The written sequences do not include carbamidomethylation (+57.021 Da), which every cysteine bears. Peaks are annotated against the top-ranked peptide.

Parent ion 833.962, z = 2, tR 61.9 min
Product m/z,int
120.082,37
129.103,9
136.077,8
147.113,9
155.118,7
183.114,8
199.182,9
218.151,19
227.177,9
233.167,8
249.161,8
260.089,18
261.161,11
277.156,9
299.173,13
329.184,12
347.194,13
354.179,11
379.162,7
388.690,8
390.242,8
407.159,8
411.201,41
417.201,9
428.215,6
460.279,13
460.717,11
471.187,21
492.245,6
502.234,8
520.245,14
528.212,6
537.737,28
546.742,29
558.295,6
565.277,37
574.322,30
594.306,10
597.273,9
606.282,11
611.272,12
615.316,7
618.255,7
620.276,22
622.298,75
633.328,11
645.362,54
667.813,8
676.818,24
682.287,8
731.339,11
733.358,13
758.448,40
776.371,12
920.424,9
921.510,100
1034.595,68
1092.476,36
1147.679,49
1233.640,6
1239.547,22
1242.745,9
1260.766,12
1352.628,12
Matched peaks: 921.510 (y8), 1034.595 (y9), 645.362 (y6), 1147.679 (y10), 758.448 (y7), 120.082 (imm. F), 574.322 (y5), 218.151 (y2), 260.089 (b3), 520.245 (b5), 460.279 (y4), 299.173 (internal LAN), 347.194 (y3), 1260.766 (y11), 329.184 (y3-H2O), 261.161 (internal FL), 633.328 (b6), 1242.745 (y11-H2O), 147.113 (y1), 277.156 (internal IY), 199.182 (internal LL-CO), 129.103 (y1-H2O), 227.177 (internal LL), 407.159 (b4), 390.242 (internal LIY), 502.234 (b5-H2O), 136.077 (imm. Y), 233.167 (internal FL-CO), 249.161 (internal IY-CO), 379.162 (a4), 615.316 (b6-H2O), 492.245 (a5), 428.215 (internal ANLE)
Interpretation: SGDFLLIYLANLEAK (0.99)
Elemental formula: C78H123N17O23 | Theoretical neutral mass: 1665.8978 Da | Intensity explained: 55% | Backbone bonds with an ion: 12 of 14 | Measured neutral mass: 1665.909 Da

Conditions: Sampled organism(s): Homo sapiens. Which fragmentation method? HCD.